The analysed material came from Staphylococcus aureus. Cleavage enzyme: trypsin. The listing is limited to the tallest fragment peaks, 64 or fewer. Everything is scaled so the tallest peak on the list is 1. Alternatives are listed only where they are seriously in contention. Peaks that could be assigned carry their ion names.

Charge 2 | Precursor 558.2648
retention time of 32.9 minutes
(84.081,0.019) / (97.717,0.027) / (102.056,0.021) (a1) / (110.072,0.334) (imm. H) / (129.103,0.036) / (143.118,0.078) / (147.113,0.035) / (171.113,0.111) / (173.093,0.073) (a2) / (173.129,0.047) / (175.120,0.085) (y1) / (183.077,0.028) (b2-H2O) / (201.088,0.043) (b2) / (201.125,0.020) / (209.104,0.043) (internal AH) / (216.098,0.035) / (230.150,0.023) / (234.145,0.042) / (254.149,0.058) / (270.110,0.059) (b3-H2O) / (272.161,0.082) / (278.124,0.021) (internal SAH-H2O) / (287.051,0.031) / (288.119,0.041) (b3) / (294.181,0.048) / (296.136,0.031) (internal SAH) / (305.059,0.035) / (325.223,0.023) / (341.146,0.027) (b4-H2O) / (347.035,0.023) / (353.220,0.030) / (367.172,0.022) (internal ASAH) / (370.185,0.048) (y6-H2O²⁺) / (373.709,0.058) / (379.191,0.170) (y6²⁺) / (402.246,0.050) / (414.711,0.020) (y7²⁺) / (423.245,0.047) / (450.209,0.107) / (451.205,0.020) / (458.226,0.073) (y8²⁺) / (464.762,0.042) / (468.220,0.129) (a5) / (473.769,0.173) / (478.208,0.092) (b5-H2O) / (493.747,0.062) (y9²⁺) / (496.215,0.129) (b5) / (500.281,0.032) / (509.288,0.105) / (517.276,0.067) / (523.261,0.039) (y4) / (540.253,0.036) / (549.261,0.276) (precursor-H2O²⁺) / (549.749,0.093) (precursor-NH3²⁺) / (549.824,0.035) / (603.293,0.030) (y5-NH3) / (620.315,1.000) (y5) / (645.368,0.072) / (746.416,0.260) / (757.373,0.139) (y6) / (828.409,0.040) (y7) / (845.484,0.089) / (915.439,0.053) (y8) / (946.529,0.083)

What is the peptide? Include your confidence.
1) EASAHPSNFR (confidence 99%)
Probable second peptide in the scan: VATVTKDQVR, charge 2, m/z 558.82; its peaks: b2 at 171.113, b3 at 272.161, y3 at 402.246, y4 at 517.276, y5 at 645.368, y6 at 746.416, y7 at 845.484, y8 at 946.529